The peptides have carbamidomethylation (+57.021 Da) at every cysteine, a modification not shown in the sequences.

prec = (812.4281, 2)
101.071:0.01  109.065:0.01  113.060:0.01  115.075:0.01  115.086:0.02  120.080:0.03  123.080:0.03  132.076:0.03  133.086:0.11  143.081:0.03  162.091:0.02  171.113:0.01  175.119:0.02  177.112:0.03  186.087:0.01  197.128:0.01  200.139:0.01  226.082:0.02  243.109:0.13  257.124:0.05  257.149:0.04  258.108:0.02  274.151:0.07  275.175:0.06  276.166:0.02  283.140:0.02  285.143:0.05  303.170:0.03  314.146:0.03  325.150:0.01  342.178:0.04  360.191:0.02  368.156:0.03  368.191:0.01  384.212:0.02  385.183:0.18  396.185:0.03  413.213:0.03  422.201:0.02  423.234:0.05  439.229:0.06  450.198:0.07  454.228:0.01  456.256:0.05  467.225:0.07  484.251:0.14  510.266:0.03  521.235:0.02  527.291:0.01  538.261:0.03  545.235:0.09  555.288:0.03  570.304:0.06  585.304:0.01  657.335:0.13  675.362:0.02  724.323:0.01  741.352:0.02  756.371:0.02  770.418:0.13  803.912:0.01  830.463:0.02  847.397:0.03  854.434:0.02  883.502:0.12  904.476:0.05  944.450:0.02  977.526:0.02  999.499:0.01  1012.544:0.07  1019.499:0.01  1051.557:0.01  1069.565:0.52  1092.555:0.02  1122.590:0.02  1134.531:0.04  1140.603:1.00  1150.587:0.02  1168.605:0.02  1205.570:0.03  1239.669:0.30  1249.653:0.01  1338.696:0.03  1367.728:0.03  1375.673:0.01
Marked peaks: y1 = 175.119, y2 = 276.166, y3 = 423.234, y4 = 570.304, y5 = 657.335, y6 = 770.418, y7 = 883.502, y8 = 1012.544, y9 = 1069.565, y10 = 1140.603, y11 = 1239.669, y12 = 1367.728, b2 = 143.081, b3 = 257.124, b4 = 385.183, b5 = 484.251, b6 = 555.288, b8 = 741.352, b9 = 854.434, y9-H2O = 1051.557, y10-H2O = 1122.590, y12-H2O++ = 675.362, b4-NH3 = 368.156, b5-NH3 = 467.225, b6-NH3 = 538.261, b8-NH3 = 724.323, a2 = 115.086, a5 = 456.256, a6 = 527.291, precursor-NH3++ = 803.912, internal VA = 171.113, internal AN = 186.087, internal NQ = 243.109, internal AGE = 258.108, internal ANQ = 314.146, internal NQV = 342.178, internal ANQV = 413.213, Q immonium = 101.071, F immonium = 120.080
Likeliest peptide: AANQVAGEILSFFTR
Reliability: 99%
Alternatives: n/a
Mods: none | Bond coverage: 13 of 14 | Residues the ladder does not order: none

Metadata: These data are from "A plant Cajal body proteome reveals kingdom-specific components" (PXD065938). organism=Nicotiana benthamiana. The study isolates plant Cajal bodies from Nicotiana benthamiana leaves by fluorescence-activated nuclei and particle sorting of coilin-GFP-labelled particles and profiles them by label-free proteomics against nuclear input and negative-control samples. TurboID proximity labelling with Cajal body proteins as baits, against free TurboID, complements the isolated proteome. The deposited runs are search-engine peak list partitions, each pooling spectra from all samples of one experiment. The sample: material: leaf nuclear fractions and isolated Cajal bodies; extract: fluorescence-activated sorted nuclei and particles, crosslink reversed; method: label-free, Orbitrap Exploris 480, top20 HCD; pooled peak list. For digestion, trypsin was used. Where isotope peaks gave a fragment's charge, it was converted to its singly charged m/z.